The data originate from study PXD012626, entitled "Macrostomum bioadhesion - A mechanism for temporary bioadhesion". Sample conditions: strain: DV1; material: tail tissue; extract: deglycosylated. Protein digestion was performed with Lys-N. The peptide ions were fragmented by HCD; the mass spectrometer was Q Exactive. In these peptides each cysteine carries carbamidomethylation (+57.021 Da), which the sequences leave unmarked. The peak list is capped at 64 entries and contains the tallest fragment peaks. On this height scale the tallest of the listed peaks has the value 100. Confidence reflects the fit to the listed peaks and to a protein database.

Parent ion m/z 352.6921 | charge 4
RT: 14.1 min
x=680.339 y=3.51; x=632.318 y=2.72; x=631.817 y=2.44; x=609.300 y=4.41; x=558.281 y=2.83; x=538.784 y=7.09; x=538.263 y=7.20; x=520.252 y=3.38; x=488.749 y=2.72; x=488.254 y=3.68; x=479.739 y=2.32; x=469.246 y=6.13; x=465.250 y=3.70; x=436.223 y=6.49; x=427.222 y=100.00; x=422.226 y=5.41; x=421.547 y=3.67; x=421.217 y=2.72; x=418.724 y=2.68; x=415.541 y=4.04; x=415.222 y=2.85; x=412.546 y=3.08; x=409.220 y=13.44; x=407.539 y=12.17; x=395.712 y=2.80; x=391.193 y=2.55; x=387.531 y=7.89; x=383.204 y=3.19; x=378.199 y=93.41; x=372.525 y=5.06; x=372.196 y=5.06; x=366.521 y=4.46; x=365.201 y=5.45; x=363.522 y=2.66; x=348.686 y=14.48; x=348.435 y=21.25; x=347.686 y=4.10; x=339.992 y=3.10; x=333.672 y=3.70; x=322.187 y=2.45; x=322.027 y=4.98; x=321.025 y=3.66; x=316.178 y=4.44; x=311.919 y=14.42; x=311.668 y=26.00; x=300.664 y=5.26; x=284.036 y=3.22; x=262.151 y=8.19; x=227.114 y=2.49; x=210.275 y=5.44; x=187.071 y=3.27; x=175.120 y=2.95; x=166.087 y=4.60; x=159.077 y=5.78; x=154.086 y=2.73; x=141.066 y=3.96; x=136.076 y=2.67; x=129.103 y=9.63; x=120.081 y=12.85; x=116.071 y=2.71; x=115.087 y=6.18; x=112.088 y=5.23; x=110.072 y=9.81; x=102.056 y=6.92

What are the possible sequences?
KGERTRAAESRF
Confidence in the match: 99%

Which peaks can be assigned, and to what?
imm(E) (102.06), imm(R-NH3) (112.09), imm(F) (120.08), y1 (166.09), y2 (322.19), precursor-NH3++++ (348.44), precursor-NH3++++ isotope (348.69), y9+++ (365.20), y3 (409.22), y7++ (418.72), y11+++ (427.22), y8++ (469.25), y4-H2O (520.25), y4 (538.26), y9-NH3++ (538.78), y5 (609.30), y11-NH3++ (631.82), y11-NH3++ isotope (632.32), y6 (680.34)

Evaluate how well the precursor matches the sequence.
The computed m/z is 352.6917; the error is therefore +1.0 ppm.

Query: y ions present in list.
y1, y2, y3, y4, y5, y6, y7, y8, y9 and y11.

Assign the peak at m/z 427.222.
That peak, m/z 427.222, is y11+++: the last 11 residues (GERTRAAESRF), charge 3+.